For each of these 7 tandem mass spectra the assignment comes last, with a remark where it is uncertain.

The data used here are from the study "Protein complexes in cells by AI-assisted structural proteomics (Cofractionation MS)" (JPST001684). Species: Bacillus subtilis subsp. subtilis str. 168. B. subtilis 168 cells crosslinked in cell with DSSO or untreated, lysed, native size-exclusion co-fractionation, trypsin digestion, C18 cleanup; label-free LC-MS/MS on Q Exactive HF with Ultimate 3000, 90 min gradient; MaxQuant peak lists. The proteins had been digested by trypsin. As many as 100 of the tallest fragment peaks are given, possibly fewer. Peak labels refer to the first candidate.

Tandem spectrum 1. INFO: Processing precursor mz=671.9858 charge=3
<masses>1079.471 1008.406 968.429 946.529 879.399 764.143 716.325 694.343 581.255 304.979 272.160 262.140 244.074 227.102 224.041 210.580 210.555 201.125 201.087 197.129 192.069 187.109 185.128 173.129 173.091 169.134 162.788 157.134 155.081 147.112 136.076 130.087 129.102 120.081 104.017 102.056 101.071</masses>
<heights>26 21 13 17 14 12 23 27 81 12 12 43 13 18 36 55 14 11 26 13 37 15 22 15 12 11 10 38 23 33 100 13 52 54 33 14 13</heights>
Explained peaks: Imm-Y 136.076; y5 581.255; Imm-F 120.081; y1-18 129.102; y2 262.140; int(AI-28) 157.134; y1 147.112; y6 694.343; int(AE) 201.087; b10 1079.471; b7 716.325; int(TA-18) 155.081; int(AI) 185.128; Imm-E 102.056; b8 879.399; Imm-Q 101.071; y1-17 130.087; int(TA) 173.091
Call: KTAENDGYEAIQLGFDDK
Confidence in the match: 90%
Precursor error: +1.4 ppm

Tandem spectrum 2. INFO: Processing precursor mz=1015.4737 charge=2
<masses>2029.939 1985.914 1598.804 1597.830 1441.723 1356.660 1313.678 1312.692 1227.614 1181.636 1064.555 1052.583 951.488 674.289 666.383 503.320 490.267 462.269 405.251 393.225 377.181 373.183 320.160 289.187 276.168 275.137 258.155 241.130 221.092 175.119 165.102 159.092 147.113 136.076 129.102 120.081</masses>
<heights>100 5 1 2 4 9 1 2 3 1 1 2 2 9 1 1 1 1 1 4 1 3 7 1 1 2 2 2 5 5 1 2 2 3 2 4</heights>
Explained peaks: precursor 2029.939; b5 674.289; y11 1356.660; y1 175.119; y3 393.225; Imm-F 120.081; Imm-Y 136.076; b3 373.183; y10 1227.614; b2-17 241.130; Imm-W 159.092; b2 258.155; y9 1064.555
Call: TRDWDEYLTWAAEAFR
Confidence in the match: 90%
Precursor error: -0.1 ppm

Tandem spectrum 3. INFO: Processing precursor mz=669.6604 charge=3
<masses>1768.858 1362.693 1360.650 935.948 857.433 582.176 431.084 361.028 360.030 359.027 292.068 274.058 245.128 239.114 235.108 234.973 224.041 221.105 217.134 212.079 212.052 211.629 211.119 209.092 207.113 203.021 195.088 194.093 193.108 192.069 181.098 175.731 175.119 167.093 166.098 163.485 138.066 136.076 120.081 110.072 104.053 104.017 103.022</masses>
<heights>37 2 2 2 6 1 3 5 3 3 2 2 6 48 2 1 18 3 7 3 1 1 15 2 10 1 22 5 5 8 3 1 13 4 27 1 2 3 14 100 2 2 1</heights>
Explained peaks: Imm-H 110.072; b2 239.114; y13 1768.858; a2 211.119; Imm-F 120.081; y1 175.119; int(FS-28) 207.113; int(PF-28) 217.134; y6 857.433; int(PF) 245.128; Imm-Y 136.076; b2-18 221.105; y10-17 1360.650; int(FS) 235.108
Call: HTPFFSNYRPQFYFR
Confidence in the match: 60%

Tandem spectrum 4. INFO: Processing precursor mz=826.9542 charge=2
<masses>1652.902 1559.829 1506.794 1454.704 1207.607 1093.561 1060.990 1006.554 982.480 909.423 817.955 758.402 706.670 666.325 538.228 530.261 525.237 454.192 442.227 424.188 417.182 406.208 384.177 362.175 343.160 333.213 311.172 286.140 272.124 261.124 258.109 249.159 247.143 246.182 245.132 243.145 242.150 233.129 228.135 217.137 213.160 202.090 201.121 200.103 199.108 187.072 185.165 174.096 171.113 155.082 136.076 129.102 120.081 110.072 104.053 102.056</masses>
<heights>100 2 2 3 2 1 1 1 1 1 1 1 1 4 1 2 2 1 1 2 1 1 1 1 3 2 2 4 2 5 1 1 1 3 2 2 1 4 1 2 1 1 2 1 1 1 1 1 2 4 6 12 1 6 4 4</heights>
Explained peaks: precursor 1652.902; y1-18 129.102; Imm-E 102.056; y2 246.182; y3 333.213; b13 1506.794; b10 1207.607; Imm-F 120.081; precursor-18^2+ 817.955; b9 1093.561
Call: FRTFVAEELNLSVK
Confidence in the match: 90%
Precursor error: +0.3 ppm

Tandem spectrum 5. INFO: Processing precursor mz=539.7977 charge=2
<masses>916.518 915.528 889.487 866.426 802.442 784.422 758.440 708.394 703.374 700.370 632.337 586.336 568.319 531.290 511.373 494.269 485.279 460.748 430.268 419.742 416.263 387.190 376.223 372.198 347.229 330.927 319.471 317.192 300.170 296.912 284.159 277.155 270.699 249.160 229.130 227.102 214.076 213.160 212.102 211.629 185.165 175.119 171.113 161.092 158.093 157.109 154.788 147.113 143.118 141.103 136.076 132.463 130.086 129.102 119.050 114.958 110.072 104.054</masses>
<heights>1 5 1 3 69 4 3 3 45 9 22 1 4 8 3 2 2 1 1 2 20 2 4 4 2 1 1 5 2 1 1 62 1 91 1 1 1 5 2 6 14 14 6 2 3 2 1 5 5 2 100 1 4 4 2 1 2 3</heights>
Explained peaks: Imm-Y 136.076; a2 249.160; y8 802.442; b2 277.155; y7 703.374; y6 632.337; y4 416.263; int(LV-28) 185.165; y1 175.119; y5 531.290; int(VA) 171.113; y9 915.528; int(LV) 213.160; int(VA-28) 143.118; y3 317.192; b3 376.223; y1-17 158.093; int(VATD) 387.190; y1-18 157.109; y3-17 300.170; y2-17 229.130
Call: YLVATDVAAR
Confidence in the match: 99%
Precursor error: -0.9 ppm

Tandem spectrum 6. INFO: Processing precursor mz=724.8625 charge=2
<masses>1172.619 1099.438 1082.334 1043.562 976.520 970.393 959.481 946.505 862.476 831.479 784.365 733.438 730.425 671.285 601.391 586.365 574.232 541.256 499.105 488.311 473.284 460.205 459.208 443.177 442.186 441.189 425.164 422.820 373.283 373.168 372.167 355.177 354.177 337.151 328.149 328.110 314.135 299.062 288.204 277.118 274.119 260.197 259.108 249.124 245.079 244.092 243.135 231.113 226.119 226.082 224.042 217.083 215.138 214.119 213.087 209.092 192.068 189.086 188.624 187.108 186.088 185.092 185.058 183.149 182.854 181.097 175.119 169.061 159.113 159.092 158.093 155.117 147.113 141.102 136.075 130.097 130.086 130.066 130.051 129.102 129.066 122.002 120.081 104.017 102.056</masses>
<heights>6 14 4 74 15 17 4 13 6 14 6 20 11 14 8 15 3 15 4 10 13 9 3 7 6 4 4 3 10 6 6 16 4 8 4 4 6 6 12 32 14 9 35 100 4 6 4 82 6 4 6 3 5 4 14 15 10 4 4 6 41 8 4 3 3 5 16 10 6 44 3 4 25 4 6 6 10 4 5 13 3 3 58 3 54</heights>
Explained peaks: a2 249.124; y9 1043.562; Imm-F 120.081; a1 102.056; b2-18 259.108; b2 277.118; y1 147.113; y7 831.479; int(PDTELD) 671.285; int(PD) 213.087; y1-18 129.102; y8 946.505; y6 730.425; y1-17 130.086; y3 373.283; y4 488.311; y2 260.197; int(PD-28) 185.092; y5 601.391; int(EPDT) 443.177; y10 1172.619; int(PDT) 314.135; int(EL-28) 215.138; int(DT-28) 189.086; int(EL) 243.135; int(DTEL) 459.208; int(DT) 217.083
Call: EFEPDTELDLLK
Confidence in the match: 99%
Precursor error: +1.5 ppm

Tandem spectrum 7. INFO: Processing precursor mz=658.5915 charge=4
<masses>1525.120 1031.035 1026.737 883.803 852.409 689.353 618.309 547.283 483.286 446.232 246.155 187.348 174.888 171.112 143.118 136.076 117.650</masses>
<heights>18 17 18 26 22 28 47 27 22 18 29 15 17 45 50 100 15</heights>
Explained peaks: Imm-Y 136.076; a2 143.118; y6 618.309; b2 171.112; y2 246.155; y7 689.353; y5 547.283; y8 852.409; b6 483.286; y4 446.232
Call: AVAAGIVGVQVDGM[Oxidation]DPLAVYAATAEAR
Confidence in the match: 90%
Precursor error: -0.2 ppm